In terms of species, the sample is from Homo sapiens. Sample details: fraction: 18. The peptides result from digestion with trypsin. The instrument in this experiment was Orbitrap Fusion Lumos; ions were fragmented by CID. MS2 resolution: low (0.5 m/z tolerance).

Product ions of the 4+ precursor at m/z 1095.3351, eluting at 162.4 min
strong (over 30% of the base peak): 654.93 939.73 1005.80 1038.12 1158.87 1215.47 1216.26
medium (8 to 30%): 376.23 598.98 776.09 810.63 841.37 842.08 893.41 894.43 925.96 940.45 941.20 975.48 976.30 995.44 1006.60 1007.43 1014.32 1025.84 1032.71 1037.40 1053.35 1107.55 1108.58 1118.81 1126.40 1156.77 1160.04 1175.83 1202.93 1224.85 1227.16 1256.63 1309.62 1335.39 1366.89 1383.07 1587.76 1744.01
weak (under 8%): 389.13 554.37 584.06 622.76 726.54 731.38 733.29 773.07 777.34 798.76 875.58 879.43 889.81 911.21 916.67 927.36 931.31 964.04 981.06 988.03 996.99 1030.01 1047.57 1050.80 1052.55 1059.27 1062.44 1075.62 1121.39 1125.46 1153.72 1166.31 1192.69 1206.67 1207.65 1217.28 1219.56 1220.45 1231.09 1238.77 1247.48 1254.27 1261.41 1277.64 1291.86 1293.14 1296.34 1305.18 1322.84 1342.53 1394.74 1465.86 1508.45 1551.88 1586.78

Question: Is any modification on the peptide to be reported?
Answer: Yes, the peptide carries a TMT 6/10/11-plex tag on the N-terminus, oxidation on M7, carbamidomethylation on C31 and a TMT 6/10/11-plex tag on K35.

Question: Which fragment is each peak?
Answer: 376.23 [y1]; 554.37 [y7++]; 654.93 [b9++]; 733.29 [y4]; 841.37 [b12++]; 893.41 [y5]; 939.73 [b14++]; 975.48 [y16++]; 988.03 [b15++]; 1037.40 [b16++]; 1107.55 [y7]; 1108.58 [y7 isotope]; 1158.87 [b18++]; 1202.93 [y20++]; 1206.67 [y8]; 1207.65 [y8 isotope]; 1215.47 [b19++]; 1277.64 [y9]; 1586.78 [b27++]

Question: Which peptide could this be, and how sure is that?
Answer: [+229.1629]-YGIRDDM[+15.9949]VLPFEPVPVIEIPGFGNLSAVTIC[+57.0215]DELK[+229.1629]
P(correct): 99%
Competing matches: n/a

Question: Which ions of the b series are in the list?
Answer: b9, b12, b14, b15, b16, b18, b19 and b27.

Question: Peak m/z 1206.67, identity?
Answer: The peak at m/z 1206.67 comes from y8, that is, the last 8 residues (VTICDELK), charge 1+.